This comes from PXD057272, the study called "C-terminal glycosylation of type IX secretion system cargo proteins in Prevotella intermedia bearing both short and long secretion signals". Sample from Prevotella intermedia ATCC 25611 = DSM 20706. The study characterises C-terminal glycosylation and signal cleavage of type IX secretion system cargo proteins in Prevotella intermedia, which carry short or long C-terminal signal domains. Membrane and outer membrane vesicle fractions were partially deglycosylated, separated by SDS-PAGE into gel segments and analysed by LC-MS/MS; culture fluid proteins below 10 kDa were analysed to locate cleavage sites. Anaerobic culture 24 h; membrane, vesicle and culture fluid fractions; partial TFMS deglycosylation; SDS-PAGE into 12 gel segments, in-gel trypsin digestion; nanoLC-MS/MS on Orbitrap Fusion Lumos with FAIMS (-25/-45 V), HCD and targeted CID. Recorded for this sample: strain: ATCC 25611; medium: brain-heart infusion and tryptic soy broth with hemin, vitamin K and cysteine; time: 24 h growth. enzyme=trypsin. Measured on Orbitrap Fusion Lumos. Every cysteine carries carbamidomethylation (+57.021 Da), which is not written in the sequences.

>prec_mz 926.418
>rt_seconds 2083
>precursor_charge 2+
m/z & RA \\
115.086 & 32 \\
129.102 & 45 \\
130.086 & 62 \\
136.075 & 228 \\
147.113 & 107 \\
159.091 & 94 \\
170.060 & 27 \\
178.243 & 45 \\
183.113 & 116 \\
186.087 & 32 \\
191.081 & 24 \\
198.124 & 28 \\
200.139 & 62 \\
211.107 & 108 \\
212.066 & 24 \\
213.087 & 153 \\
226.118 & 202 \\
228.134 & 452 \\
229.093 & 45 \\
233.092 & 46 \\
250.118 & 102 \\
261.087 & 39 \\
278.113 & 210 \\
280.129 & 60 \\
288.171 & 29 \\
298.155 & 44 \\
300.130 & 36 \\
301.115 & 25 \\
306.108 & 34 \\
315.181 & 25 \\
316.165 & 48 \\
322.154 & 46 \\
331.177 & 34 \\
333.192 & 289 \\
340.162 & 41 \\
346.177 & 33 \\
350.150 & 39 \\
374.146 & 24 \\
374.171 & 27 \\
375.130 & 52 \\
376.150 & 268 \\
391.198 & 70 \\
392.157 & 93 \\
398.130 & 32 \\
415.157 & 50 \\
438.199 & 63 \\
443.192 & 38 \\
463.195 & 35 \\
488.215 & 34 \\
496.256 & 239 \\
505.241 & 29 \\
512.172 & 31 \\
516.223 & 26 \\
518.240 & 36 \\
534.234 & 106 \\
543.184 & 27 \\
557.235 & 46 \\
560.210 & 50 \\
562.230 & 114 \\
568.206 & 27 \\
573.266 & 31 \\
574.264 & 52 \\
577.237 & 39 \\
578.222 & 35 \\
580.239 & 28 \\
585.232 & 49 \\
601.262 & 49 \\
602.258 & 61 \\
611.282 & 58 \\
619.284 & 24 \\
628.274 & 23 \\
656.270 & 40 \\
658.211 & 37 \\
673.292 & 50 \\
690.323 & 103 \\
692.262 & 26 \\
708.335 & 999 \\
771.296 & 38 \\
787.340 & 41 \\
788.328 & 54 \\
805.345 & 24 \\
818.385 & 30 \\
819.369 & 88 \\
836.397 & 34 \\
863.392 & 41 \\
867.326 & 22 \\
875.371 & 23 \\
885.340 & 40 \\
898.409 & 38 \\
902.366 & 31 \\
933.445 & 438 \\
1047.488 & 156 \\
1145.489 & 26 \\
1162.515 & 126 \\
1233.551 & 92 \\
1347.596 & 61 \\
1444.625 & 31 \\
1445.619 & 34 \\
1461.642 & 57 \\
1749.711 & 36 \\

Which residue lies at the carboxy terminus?
Lysine, i.e. K.

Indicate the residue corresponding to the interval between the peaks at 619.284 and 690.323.
The peaks are 71.039 apart, matching alanine (A) with residue mass 71.037.

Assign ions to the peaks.
147.113,y1
333.192,y2
496.256,y3
611.282,y4
708.335,y5
836.397,y6
933.445,y7
1047.488,y8
1162.515,y9
1233.551,y10
1347.596,y11
1461.642,y12
228.134,b2
391.198,b3
505.241,b4
619.284,b5
690.323,b6
805.345,b7
129.102,y1-H2O
130.086,y1-NH3
315.181,y2-H2O
316.165,y2-NH3
818.385,y6-H2O
819.369,y6-NH3
1145.489,y9-NH3
1444.625,y12-NH3
211.107,b2-NH3
374.171,b3-NH3
488.215,b4-NH3
602.258,b5-NH3
673.292,b6-NH3
787.340,b7-H2O
788.328,b7-NH3
902.366,b8-NH3
200.139,a2
186.087,internal NA
198.124,internal PQ-CO
213.087,internal PD
226.118,internal PQ
229.093,internal NN
250.118,internal NY-CO
278.113,internal NY
300.130,internal NNA
301.115,internal NAD
322.154,internal YW-CO
340.162,internal NPQ
350.150,internal YW
376.150,internal PDY
392.157,internal NYN
415.157,internal NNAD
438.199,internal PQPD
463.195,internal YNNA
562.230,internal PDYW
601.262,internal PQPDY
136.075,imm. Y
159.091,imm. W
1445.619,y12-NH3 13C

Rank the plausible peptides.
LNYNNADNPQPDYWK
Chance of being right: 99%